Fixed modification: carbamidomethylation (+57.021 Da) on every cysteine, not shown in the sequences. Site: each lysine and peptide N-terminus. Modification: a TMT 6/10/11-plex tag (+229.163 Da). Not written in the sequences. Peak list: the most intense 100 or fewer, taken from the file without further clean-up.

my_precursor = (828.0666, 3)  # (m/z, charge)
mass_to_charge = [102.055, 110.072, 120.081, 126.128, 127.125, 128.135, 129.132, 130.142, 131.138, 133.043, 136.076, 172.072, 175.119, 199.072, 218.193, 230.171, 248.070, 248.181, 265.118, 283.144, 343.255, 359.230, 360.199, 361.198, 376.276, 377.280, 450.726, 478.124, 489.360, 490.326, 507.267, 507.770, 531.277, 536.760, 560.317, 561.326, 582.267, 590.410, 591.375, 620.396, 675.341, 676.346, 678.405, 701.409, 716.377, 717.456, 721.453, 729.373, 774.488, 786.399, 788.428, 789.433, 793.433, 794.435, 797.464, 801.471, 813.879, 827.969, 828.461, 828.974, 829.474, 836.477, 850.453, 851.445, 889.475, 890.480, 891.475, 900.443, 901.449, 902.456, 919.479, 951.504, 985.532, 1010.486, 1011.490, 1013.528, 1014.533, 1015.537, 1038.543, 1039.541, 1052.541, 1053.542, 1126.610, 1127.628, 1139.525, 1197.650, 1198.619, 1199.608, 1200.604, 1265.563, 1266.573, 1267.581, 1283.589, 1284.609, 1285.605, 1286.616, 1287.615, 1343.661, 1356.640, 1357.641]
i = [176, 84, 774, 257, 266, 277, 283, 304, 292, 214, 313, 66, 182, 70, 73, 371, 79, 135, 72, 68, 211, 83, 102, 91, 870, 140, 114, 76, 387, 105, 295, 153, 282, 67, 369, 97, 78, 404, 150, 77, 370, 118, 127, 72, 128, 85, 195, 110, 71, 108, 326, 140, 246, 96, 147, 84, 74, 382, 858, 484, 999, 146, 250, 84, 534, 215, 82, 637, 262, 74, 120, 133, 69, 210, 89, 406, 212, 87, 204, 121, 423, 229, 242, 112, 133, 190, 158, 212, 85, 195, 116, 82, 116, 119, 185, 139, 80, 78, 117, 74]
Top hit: LFTSDGCEGSFYTLDSLNAR - secure
Modifications: only the fixed ones
Species: Rattus norvegicus
Peak identities:
102.055 Imm-E
120.081 Imm-F
126.128 reporter
127.125 reporter
128.135 reporter
129.132 reporter
130.142 reporter
131.138 reporter
133.043 Imm-C(cam)
136.076 Imm-Y
175.119 y1+
230.171 tag ion
343.255 b1+
360.199 y3+
490.326 b2+
560.317 y5+
591.375 b3+
675.341 y6+
676.346 y6+ 13C
678.405 b4+
788.428 y7+
789.433 y7+ 13C
793.433 b5+
794.435 b5+ 13C
850.453 b6+
889.475 y8+
890.480 y8+ 13C
891.475 y8+ 13C2
1010.486 b7+
1011.490 b7+ 13C
1052.541 y9+
1053.542 y9+ 13C
1139.525 b8+
1199.608 y10+
1200.604 y10+ 13C
1265.563 b10-H2O+
1266.573 b10-H2O+ 13C
1267.581 b10-H2O+ 13C2
1283.589 b10+
1343.661 y12+

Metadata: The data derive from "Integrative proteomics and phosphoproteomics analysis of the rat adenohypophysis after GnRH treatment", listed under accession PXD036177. Origin (species): Rattus norvegicus. The sample: material: adenohypophysis; multiplexed conditions: negative control and GnRH (gonadorelin) treated. Proteins were proteolysed with trypsin. Measured on Q Exactive HF (HCD).